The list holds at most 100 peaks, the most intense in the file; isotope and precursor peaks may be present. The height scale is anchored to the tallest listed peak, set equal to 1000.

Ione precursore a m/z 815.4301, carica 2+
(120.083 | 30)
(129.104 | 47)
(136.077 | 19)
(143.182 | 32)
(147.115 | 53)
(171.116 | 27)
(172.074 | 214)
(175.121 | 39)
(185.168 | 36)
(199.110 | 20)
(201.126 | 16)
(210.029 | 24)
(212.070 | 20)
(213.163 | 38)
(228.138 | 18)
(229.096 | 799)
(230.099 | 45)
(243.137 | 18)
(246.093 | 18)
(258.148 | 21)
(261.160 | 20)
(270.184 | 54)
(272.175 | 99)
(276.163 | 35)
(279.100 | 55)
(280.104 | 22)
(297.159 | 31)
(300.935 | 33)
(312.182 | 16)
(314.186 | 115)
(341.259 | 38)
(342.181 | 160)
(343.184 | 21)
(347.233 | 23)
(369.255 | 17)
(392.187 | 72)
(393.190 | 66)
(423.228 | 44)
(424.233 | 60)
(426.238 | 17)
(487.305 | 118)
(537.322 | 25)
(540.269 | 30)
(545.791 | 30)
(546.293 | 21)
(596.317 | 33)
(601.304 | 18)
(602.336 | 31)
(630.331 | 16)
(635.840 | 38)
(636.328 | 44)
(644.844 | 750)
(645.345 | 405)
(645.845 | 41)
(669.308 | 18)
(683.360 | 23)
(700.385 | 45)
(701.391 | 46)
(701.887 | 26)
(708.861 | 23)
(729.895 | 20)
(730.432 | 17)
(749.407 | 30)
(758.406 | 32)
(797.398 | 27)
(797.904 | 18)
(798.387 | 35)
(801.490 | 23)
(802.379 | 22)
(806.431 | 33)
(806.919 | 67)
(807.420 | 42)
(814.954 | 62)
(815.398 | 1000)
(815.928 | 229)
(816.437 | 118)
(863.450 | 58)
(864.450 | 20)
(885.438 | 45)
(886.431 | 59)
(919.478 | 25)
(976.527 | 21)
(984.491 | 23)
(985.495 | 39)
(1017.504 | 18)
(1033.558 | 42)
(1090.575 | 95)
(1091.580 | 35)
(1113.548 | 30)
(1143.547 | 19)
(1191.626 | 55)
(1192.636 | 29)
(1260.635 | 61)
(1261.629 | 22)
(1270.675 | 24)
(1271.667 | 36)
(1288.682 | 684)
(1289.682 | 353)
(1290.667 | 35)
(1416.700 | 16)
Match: NGGLPTGGLNFDSKPR
P(correct): 0.99
Other candidates: none in contention
PTMs: none | Chemical formula: C70H112N22O23 | Monoisotopic mass: 1628.8271 Da | Precursor error: +11.4 ppm | From protein: Xylose isomerase (xylA, A0AB35FZT3) | Position in protein: 330-345 | Observed mass: 1628.846 Da
Marked peaks: immonium F (120.083), int GL (171.116), b2 (172.074), y1 (175.121), int PT (199.110), b3-NH3 (212.070), int LN (228.138), b3 (229.096), b3 13C (230.099), y2 (272.175), a4 (314.186), b4 (342.181), b4 13C (343.184), int PTGGL (426.238), y4 (487.305), y10++ (545.791), y10++ 13C (546.293), y11++ (596.317), y5 (602.336), y12-H2O++ (635.840), y12-NH3++ (636.328), y12++ (644.844), y12++ 13C (645.345), y12++ 13C2 (645.845), y13++ (701.391), y13++ 13C (701.887), y14++ (729.895), y6 (749.407), y15++ (758.406), precursor-H2O++ (806.431), precursor-NH3++ (806.919), precursor-NH3++ 13C (807.420), y7 (863.450), y7 13C (864.450), y8 (976.527), y9 (1033.558), y10 (1090.575), y10 13C (1091.580), b12 (1143.547), y11 (1191.626), y11 13C (1192.636), y12-H2O (1270.675), y12-NH3 (1271.667), y12 (1288.682), y12 13C (1289.682)

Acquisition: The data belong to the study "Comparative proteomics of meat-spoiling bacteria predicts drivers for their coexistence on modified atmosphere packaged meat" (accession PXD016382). Recorded for this sample: material: bacterial cells; medium: meat simulation medium; time: exponential growth phase. Digestion: trypsin. The fragmentation method was HCD, and the measurements were made on Q Exactive HF-X.